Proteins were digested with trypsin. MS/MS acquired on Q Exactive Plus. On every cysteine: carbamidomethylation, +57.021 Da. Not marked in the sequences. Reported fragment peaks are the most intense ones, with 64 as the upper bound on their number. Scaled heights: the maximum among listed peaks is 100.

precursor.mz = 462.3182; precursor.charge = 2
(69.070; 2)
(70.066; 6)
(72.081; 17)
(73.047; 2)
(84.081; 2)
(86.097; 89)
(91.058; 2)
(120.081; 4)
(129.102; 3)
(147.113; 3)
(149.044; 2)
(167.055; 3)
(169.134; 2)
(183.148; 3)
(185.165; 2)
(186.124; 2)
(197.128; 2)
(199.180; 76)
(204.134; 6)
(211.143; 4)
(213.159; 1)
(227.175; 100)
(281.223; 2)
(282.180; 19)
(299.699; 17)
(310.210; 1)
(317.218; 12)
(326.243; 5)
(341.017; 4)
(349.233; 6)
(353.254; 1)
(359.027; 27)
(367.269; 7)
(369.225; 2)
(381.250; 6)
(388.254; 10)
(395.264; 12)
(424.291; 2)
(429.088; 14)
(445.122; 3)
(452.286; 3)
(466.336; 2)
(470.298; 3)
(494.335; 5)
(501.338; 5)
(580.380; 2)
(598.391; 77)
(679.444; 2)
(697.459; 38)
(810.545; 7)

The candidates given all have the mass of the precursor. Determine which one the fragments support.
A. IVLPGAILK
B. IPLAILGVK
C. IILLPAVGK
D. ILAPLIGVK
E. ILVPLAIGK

ILVPLAIGK (E).

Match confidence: firm, 99%
Interpreted peaks: imm P = 70.07 | imm V = 72.08 | imm K-NH3 = 84.08 | imm L/I = 86.10 | y1-H2O = 129.10 | y1 = 147.11 | int. VP-CO = 169.13 | int. PL-CO = 183.15 | int. LV-CO = 185.17 | y2-H2O = 186.12 | int. VP = 197.13 | a2 = 199.18 | y2 = 204.13 | int. PL = 211.14 | int. LV = 213.16 | b2 = 227.18 | int. PLA = 282.18 | y6++ = 299.70 | int. LVP = 310.21 | y3 = 317.22 | b3 = 326.24 | y7++ = 349.23 | int. VPLA = 381.25 | y4 = 388.25 | int. PLAI = 395.26 | int. PLAIG = 452.29 | y5 = 501.34 | y6 = 598.39 | y7 = 697.46 | y8 = 810.55